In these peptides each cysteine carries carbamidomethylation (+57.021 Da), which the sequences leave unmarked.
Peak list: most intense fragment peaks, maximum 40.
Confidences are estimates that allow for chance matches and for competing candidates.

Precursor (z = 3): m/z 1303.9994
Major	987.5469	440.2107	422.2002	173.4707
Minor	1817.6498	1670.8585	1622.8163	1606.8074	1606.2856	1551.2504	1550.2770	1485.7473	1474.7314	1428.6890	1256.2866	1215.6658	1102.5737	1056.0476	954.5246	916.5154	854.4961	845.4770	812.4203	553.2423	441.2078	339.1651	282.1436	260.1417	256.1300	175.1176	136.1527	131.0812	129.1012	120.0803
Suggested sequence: [Gln->pyro-Glu]-QVAGTMKLELAQYREVAAFAQFGSDLDAATQQLLSR (good)
Chemical formula: C172H273N47O55S
Precursor error: +0.8 ppm
Intensity explained: 50%
Bond coverage: 13 of 35
Protein: ATP synthase F(1) complex subunit alpha, mitochondrial (ATP5F1A, P25705)
Location: 428-463
Species: Homo sapiens
Observed mass: 3908.976 Da
Explained peaks: {"175.1176": "y1+", "845.4770": "y7+", "916.5154": "y8+", "987.5469": "y9+", "1102.5737": "y10+", "1215.6658": "y11+", "1474.7314": "y14+", "1428.6890": "y26++", "1606.2856": "y29++", "282.1436": "b3+", "339.1651": "b4+", "440.2107": "b5+", "812.4203": "b8+", "422.2002": "b5-H2O+", "553.2423": "b6-H2O+", "260.1417": "internal MK", "120.0803": "imm(F)"}

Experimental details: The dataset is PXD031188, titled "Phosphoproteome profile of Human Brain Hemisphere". Species: Homo sapiens. Recorded for this sample: material: brain, cerebellar vermis; hemisphere: left; extract: TiO2 phosphopeptide enrichment. Digested with trypsin. Instrument = Orbitrap Fusion; fragmentation = HCD.